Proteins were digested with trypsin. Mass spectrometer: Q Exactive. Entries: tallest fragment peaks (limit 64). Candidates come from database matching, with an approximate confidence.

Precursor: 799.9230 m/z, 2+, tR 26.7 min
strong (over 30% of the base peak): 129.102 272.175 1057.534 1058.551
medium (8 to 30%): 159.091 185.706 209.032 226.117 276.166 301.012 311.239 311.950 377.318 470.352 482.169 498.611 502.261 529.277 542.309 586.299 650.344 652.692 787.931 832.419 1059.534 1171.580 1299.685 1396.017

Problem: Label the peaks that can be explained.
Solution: immonium W 159.091 | PQ internal 226.117 | a2 272.175 | y2 276.166 | y4 502.261 | y9++ 529.277 | b4 542.309 | y10++ 586.299 | y11++ 650.344 | y9 1057.534 | y10 1171.580 | y11 1299.685

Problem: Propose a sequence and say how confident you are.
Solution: WIKNPQAMKPETR
P(correct): 99%
Alternative assignments: none close

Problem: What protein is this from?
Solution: Putative dihem cytochrome c (NITMOv2_0741, A0A0K2G990), residues 285 to 297.